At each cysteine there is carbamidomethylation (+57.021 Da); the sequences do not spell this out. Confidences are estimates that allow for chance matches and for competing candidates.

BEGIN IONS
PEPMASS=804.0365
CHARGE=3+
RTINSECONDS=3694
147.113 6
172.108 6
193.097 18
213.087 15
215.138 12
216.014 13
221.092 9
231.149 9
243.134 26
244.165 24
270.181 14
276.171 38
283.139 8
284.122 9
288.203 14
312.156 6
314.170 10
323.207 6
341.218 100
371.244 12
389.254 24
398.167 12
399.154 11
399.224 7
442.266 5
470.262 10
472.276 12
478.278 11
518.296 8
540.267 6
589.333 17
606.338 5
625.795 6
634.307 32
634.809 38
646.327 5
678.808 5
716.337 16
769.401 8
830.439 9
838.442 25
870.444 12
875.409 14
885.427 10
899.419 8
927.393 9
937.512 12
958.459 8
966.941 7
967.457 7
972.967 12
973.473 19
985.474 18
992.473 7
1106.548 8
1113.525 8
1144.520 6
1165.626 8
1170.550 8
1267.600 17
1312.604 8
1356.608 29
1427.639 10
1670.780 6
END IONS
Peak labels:
y2 +LR: 288.20
y7: 830.44
y15 2+: 885.43
b2 +GY: 221.09
y16-NH3 2+: 958.46
a2: 193.10
Likeliest peptide: GYEQYGYDGRDYIALNEDLR
Certainty: 60%
Alternative assignments: GYEQYGYDGRDYLALNEDLR (30%)
Mass alone cannot separate the I and L versions.

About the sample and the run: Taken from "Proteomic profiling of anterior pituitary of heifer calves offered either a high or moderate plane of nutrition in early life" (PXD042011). The sample was sourced from Bos taurus. Experimental condition: material: anterior pituitary; time: 21 weeks of age. Digestion: trypsin. Measured on Q Exactive HF (HCD).